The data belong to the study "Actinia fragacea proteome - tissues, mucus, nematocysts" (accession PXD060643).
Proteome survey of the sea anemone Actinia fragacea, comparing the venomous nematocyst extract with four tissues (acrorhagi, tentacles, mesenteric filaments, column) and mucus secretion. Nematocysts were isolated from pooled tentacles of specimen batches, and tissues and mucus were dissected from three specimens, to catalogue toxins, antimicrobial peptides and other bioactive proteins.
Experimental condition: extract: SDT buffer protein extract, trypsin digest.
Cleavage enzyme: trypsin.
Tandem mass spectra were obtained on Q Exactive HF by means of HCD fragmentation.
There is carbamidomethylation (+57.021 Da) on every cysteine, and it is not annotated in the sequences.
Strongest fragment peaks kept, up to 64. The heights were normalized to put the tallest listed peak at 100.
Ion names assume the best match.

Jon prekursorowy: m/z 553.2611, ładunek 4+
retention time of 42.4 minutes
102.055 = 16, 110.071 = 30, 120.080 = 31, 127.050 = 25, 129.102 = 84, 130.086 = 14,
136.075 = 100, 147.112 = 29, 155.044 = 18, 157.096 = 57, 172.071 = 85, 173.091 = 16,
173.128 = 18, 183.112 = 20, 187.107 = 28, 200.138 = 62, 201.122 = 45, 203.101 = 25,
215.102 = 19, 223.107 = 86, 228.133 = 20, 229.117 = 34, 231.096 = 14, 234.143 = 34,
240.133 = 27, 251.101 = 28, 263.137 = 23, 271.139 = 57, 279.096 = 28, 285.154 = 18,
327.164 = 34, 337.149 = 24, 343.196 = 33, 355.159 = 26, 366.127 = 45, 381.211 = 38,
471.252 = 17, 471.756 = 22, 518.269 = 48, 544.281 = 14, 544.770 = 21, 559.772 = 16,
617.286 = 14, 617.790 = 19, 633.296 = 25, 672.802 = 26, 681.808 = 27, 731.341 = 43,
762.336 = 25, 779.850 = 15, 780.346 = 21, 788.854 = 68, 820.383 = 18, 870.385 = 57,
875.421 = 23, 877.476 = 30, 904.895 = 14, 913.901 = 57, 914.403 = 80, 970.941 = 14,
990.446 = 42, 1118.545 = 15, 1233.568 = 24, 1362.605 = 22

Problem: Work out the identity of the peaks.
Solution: 147.112 = y1+, 234.143 = y2+, 381.211 = y3+, 518.269 = y4+, 633.296 = y5+, 762.336 = y6+, 875.421 = y7+, 990.446 = y8+, 1118.545 = y9+, 559.772 = y9++, 1233.568 = y10+, 617.286 = y10++, 1362.605 = y11+, 681.808 = y11++, 731.341 = y12++, 788.854 = y13++, 870.385 = y14++, 913.901 = y15++, 157.096 = b2+, 271.139 = b3+, 471.252 = b5+, 130.086 = y1-NH3+, 672.802 = y11-H2O++, 779.850 = y13-H2O++, 780.346 = y13-NH3++, 904.895 = y15-H2O++, 129.102 = a2+, 172.071 = int GN, 173.128 = int LS-CO, 183.112 = int LS-H2O, 187.107 = int DV-CO, 200.138 = int NL-CO, 201.122 = int LS, 215.102 = int DV, 223.107 = int SY-CO, 228.133 = int NL, 229.117 = int VE, 251.101 = int SY, 279.096 = int YD, 285.154 = int GNL, 366.127 = int SYD, 102.055 = immonium E, 110.071 = immonium H, 120.080 = immonium F, 136.075 = immonium Y, 617.790 = y10++ isotope, 914.403 = y15++ isotope

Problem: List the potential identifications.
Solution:
1. VGNLSYDVEDKDLEDHFSK	0.99

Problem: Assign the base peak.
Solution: The ion at m/z 136.075 is immonium Y, corresponding to the immonium ion of tyrosine.

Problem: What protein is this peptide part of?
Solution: Glycine-rich RNA-binding protein-like isoform X1 (LOC116299049, A0A6P8I4P7, Actinia tenebrosa), residues 10 to 28; the same sequence is also encoded elsewhere (other genes: 1).

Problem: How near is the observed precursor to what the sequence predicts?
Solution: Calculated m/z: 553.2617; error: -1.0 ppm.

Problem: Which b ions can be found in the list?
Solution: b2, b3 and b5.